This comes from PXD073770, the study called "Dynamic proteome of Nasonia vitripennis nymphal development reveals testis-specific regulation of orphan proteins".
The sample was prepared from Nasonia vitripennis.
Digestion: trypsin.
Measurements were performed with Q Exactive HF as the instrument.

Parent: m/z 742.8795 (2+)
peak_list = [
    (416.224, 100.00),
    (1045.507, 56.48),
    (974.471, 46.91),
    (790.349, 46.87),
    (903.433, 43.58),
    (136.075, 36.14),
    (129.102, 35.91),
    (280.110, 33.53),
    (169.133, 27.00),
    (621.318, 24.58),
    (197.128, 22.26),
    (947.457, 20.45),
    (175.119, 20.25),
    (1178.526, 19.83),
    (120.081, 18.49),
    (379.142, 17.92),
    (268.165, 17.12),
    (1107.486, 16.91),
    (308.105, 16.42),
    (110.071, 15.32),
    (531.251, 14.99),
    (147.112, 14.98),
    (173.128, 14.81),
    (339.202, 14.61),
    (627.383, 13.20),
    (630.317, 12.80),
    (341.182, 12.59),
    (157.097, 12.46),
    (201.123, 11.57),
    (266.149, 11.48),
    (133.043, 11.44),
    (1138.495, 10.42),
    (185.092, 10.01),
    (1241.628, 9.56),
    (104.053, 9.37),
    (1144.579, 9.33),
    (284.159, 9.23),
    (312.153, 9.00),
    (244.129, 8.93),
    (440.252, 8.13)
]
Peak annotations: 129.102 -> a2, 133.043 -> Imm-C(cam), 157.097 -> b2, 169.133 -> PV-CO internal, 175.119 -> y1, 185.092 -> SP internal, 197.128 -> PV internal, 244.129 -> b3, 266.149 -> SPV-H2O internal, 268.165 -> PVA internal, 284.159 -> SPV internal, 312.153 -> VDP internal, 339.202 -> PVAA internal, 341.182 -> b4, 416.224 -> y4, 440.252 -> b5, 531.251 -> y5, 621.318 -> y12++, 630.317 -> y6, 790.349 -> y7, 903.433 -> y8, 974.471 -> y9, 1045.507 -> y10, 1144.579 -> y11, 1241.628 -> y12
Rank 1: VGSPVAALC[Carbamidomethyl]VDPSGR
Assignment confidence: 0.99
Formula: C62H105N19O21S | Calculated monoisotopic mass: 1483.7453 Da | Explained intensity: 69% | Backbone bonds with an ion: 11 of 14 | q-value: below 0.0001